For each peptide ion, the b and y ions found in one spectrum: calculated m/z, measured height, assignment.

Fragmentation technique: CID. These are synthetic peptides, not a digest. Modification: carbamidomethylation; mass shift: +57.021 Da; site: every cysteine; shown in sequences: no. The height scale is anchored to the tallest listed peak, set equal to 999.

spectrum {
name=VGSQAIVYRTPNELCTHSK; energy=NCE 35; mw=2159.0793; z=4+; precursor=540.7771
         M/Z     Relative          ion
======================================
     157.097           20           b2
     234.145           20           y2
     244.129           10           b3
     316.645           20         y5²⁺
     372.188           20           b4
     373.187           80         y6²⁺
     437.708           10         y7²⁺
     443.225           50           b5
     448.223           10        y11³⁺
     472.251           70           y4
     487.775           30         b9²⁺
     502.577           50        y12³⁺
     556.309           50           b6
     573.294          200        y14³⁺
     593.780           20        y10²⁺
     632.282          250           y5
     639.660           60        y16³⁺
     642.988           30        b17³⁺
     643.846           20        b12²⁺
     655.377           30           b7
     668.670          649        y17³⁺
     671.830           70        y11²⁺
     687.678          999        y18³⁺
     708.367          140        b13²⁺
     745.366           60           y6
     753.362          300        y12²⁺
     802.896          470        y13²⁺
     844.925           10        b15²⁺
     859.438          170        y14²⁺
     874.409           10           y7
     894.957          130        y15²⁺
}

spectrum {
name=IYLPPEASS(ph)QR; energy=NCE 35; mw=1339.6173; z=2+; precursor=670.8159
         M/Z     Relative          ion
======================================
     277.155          300           b2
     303.178           30           y2
     314.626           20         y5²⁺
     390.239          200           b3
     427.674          190         y7²⁺
     470.176           20           y3
     476.200          999         y8²⁺
     487.292           40           b4
     532.742          390         y9²⁺
     557.208          300           y4
     584.344           80           b5
     614.274           70        y10²⁺
     628.245          110           y5
     713.387           30           b6
     784.424           20           b7
     854.340           80           y7
     951.393          759           y8
    1064.477           70           y9
    1166.513           10          b10
}

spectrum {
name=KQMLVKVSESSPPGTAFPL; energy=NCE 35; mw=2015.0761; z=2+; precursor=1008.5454
         M/Z     Relative          ion
======================================
     376.223           50           y3
     388.201           10           b3
     501.285           30           b4
     600.354          200           b5
     657.858           40        b12²⁺
     702.382           80           y7
     708.872           20        y14²⁺
     728.449           90           b6
     734.895           20        b14²⁺
     758.406           20        y15²⁺
     785.419           60        b15²⁺
     799.435          779           y8
     820.937          220        b16²⁺
     827.517          210           b7
     880.469          220        y17²⁺
     886.467          140           y9
     894.472          999        b17²⁺
     914.549           70           b8
     942.998          190        b18²⁺
     944.498           80        y18²⁺
     973.499           80          y10
    1043.592          150           b9
    1102.542           30          y11
    1130.624          140          b10
    1189.573          140          y12
    1217.656          500          b11
    1288.642           50          y13
    1314.709           80          b12
    1416.737          140          y14
    1468.783           20          b14
    1515.805           50          y15
    1569.830           30          b15
    1628.889           20          y16
    1640.868          120          b16
    1759.930           30          y17
    1787.936          160          b17
}

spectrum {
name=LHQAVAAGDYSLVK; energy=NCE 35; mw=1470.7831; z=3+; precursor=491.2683
         M/Z     Relative          ion
======================================
     147.113           40           y1
     246.181           70           y2
     251.150           30           b2
     275.161           60         b5²⁺
     305.184           20         y5²⁺
     310.679          170         b6²⁺
     346.198          779         b7²⁺
     359.265           30           y3
     362.697           50         y6²⁺
     374.709          420         b8²⁺
     379.209           10           b3
     391.208          370         y7²⁺
     426.727          889         y8²⁺
     432.222          250         b9²⁺
     446.297          120           y4
     450.246           80           b4
     462.245          509         y9²⁺
     511.779           10        y10²⁺
     513.754          100        b10²⁺
     549.314          310           b5
     557.270           60        b11²⁺
     609.361          230           y5
     611.327           30        y12²⁺
     613.812           70        b12²⁺
     620.352          480           b6
     663.346          539        b13²⁺
     679.857           40        y13²⁺
     691.389          220           b7
     724.388          350           y6
     748.410           40           b8
     781.409          999           y7
     852.446          180           y8
     863.437           20           b9
     923.483          110           y9
}

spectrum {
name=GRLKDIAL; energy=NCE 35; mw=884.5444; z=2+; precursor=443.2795
         M/Z     Relative          ion
======================================
     132.102           64           y1
     203.139          290           y2
     214.130           97           b2
     285.672           64         b5²⁺
     316.223           97           y3
     327.214           64           b3
     342.214          419         b6²⁺
     377.732          999         b7²⁺
     414.769           64         y7²⁺
     431.250           64           y4
     455.309          226           b4
     570.336          709           b5
     672.429           97           y6
     683.420          580           b6
     754.457          193           b7
}

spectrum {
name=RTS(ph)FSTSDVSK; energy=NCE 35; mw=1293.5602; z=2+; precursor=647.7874
         M/Z     Relative          ion
======================================
     234.145          490           y2
     258.156          310           b2
     333.213          999           y3
     424.171           30         b7²⁺
     425.154           60           b3
     448.240          140           y4
     481.684           20         b8²⁺
     519.213           40         y9²⁺
     531.219           30         b9²⁺
     535.272          210           y5
     569.737           40        y10²⁺
     572.223          150           b4
     574.735          110        b10²⁺
     636.320          190           y6
     659.255           60           b5
     723.352          480           y7
     760.303           20           b6
     847.335           90           b7
     870.420          919           y8
     962.362          699           b8
    1037.419          320           y9
    1061.430          470           b9
    1138.466           80          y10
    1148.462          110          b10
}

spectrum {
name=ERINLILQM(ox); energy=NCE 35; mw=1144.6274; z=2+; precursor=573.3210
         M/Z     Relative          ion
======================================
     166.053           60           y1
     286.151           30           b2
     294.112          250           y2
     399.235           30           b3
     407.196          819           y3
     426.769           20         b7²⁺
     490.798           40         b8²⁺
     513.278           60           b4
     520.280          290           y4
     626.362          340           b5
     633.364           60           y5
     739.446          999           b6
     747.407           20           y6
     852.530          599           b7
     860.491           40           y7
     980.589          370           b8
}

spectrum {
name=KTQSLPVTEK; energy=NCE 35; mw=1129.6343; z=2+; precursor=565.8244
         M/Z     Relative          ion
======================================
     230.150          106           b2
     276.155           85           y2
     358.208           21           b3
     377.203          255           y3
     428.250           21         b8²⁺
     445.241           21           b4
     476.271           21           y4
     492.772           85         b9²⁺
     501.777          128         y9²⁺
     558.325          149           b5
     573.324          361           y5
     686.408          149           y6
     754.446          170           b7
     773.440          425           y7
     855.493          128           b8
     901.499          340           y8
     984.536          319           b9
    1002.547          999           y9
}